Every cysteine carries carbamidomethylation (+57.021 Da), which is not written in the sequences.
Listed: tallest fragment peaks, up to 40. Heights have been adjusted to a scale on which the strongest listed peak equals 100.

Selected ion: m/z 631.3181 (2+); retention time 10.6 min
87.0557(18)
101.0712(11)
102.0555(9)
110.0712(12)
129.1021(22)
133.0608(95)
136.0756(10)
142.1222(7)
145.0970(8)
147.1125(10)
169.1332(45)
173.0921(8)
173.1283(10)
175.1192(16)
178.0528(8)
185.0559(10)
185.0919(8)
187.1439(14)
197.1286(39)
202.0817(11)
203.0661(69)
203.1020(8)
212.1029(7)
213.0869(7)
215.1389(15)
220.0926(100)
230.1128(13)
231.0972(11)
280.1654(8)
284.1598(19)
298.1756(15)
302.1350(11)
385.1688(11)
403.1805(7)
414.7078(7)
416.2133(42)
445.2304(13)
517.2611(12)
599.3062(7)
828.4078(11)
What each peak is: 220.0926: y2 | 133.0608: y1 | 203.0661: y2-NH3 | 416.2133: y4 | 197.1286: b2-H2O | 284.1598: int(PVS) | 87.0557: immonium N | 298.1756: b3-H2O | 215.1389: b2 | 187.1439: a2 | 230.1128: int(TQ) | 445.2304: b4 | 517.2611: y5 | 828.4078: b8-H2O | 231.0972: int(TE) | 101.0712: immonium Q | 302.1350: y3-NH3 | 202.0817: y2-H2O | 102.0555: immonium E | 145.0970: int(AT-CO) | 203.1020: int(TT) | 185.0919: int(TT-H2O) | 173.0921: int(AT) | 212.1029: int(TQ-H2O) | 403.1805: int(TTEA) | 599.3062: b6-H2O | 213.0869: int(TE-H2O)
Match: LTTEATQTPVSN
Chance of being right: 0.99
Calculated mass: 1260.6198 Da | Mass error: +1.5 ppm | Explained intensity: 77% | Bond coverage: 6 of 11 | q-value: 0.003 | Protein: Nucleolar and spindle-associated protein 1 (NUSAP1, Q9BXS6) | Cleavage: one end was not made by the enzyme

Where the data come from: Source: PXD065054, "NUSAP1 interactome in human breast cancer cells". Species of origin: Homo sapiens. Conditions of this sample: strain: MDA-MB-231; material: cell lysate; genotype: stable Flag-NUSAP1 expression; health: triple-negative breast cancer; treatment: MG132; dose: 10 µM; time: 6 h; extract: anti-Flag immunoprecipitation. Peptides were generated by digestion with trypsin. Instrument: Q Exactive HF, HCD.